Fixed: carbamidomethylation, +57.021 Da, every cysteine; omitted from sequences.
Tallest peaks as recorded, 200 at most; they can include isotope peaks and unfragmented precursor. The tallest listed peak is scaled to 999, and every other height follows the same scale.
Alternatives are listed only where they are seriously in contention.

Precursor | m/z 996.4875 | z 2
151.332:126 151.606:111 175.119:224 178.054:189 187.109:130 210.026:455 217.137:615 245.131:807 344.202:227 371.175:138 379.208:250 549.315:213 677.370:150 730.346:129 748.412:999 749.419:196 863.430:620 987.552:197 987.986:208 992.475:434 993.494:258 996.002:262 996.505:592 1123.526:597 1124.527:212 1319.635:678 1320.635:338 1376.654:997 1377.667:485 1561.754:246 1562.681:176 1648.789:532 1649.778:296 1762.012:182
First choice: MLVSGQGPVMEN[Deamidated]AQGLGFR (prob. 99%)
Modifications: deamidation on N12 | Elemental formula: C85H138N24O27S2 | Precursor error: -0.0 ppm | Cleavages seen: 13 of 18 | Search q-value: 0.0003 | From protein: Haloacid dehalogenase-like hydrolase domain-containing 5 (HDHD5, Q9BXW7) | Location: 134-152 | Taxon: Homo sapiens | Residues the ladder does not order: M1-L2, G5-Q6, P8-V9, G15-L16, G17-F18
Peaks accounted for: 175.119 (y1), 379.208 (y3), 549.315 (y5), 677.370 (y6), 748.412 (y7), 863.430 (y8), 992.475 (y9), 1123.526 (y10), 1319.635 (y12), 1376.654 (y13), 1561.754 (y15), 1648.789 (y16), 245.131 (b2), 344.202 (b3), 217.137 (a2), 987.986 (precursor-NH3^2), 187.109 (internal VS), 749.419 (y7 M+1), 1124.527 (y10 M+1), 1320.635 (y12 M+1), 1377.667 (y13 M+1)

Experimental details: Species in the dataset: Homo sapiens and Mus musculus. Proteins were proteolysed with trypsin. Spectrometer: Q Exactive.